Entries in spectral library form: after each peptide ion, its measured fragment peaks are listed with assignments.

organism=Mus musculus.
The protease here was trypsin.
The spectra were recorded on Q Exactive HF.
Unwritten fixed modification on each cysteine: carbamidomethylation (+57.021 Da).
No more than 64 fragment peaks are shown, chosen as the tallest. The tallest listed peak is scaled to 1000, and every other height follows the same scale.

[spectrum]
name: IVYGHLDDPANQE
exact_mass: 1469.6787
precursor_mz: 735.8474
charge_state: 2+
#mz	int	assignment
101.071	168	Imm-Q
102.055	74	Imm-E
110.072	370	Imm-H
116.071	80
120.081	118
129.103	191
130.050	164	y1-18
132.077	129
136.076	324	Imm-Y
141.103	49	internal PA-28
147.113	76
148.061	141	y1
167.093	82	internal GH-28
169.097	150	internal PA
175.119	154
178.054	109
178.134	109
183.114	76
185.165	755	a2
195.088	113	internal GH
201.123	49
209.056	111
210.026	86
213.161	239	b2
226.083	173
240.099	44
241.082	262
243.108	232	internal NQ
251.151	92	internal HL
258.109	641	y2-18
259.091	405	y2-17
276.120	93	y2
283.140	147	internal PAN
308.171	43	internal GHL
314.100	45
322.189	43
338.098	55
355.124	326
356.112	147
358.152	259	internal YGH
369.177	44
373.135	90	y3-17
423.200	96	internal GHLD
471.236	195	internal YGHL
481.203	254	internal HLDD
538.225	230
541.225	53	y5-17
542.310	204	a5
570.303	274	b5
586.261	128
683.275	111
683.395	146	b6
701.288	717
782.346	49
798.413	68	b7
800.357	131
869.388	68
895.427	100	b8-18
913.440	1000	b8
915.436	50
968.442	54
983.418	52
1010.497	50	b9
1081.526	83	b10
Reliability: 99%